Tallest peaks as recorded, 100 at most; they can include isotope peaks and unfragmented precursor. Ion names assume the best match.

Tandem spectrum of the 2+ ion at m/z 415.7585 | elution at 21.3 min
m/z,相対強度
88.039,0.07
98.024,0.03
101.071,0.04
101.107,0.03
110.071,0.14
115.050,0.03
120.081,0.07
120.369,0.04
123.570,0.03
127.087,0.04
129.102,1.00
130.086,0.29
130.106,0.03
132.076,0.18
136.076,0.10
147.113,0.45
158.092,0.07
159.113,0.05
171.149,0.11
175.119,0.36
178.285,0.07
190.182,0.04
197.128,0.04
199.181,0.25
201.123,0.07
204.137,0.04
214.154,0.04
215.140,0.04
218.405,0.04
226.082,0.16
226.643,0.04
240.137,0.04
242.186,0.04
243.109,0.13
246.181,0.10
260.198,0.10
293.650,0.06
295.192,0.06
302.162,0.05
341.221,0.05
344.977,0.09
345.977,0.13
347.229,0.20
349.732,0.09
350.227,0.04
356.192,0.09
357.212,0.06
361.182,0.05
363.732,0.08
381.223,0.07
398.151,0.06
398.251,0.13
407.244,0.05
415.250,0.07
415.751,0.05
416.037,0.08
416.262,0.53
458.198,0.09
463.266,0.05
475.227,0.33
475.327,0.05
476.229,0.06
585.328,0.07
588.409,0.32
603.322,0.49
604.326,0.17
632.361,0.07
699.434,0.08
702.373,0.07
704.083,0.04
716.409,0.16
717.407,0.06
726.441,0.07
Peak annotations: {"101.071": "Q immonium", "101.107": "K immonium", "129.102": "y1-H2O", "130.086": "y1-NH3", "130.106": "y1-H2O 13C", "147.113": "y1", "226.082": "b2-NH3", "243.109": "b2", "246.181": "y2", "347.229": "y3", "349.732": "y6-H2O++", "350.227": "y6-NH3++", "356.192": "b3", "407.244": "precursor-NH3++", "475.327": "y4", "588.409": "y5", "699.434": "y6-NH3"}
Possible sequences:
#1 NQLKTVK 0.90
Modifications: none | Calculated mass: 829.5022 Da | Precursor mass error: +0.4 ppm | Share of listed intensity explained: 36% | Order not shown by the fragments: N1-Q2

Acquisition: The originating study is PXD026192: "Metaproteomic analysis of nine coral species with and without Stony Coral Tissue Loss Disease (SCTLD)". Proteins were digested with trypsin. Analysis was carried out on Orbitrap Fusion Lumos.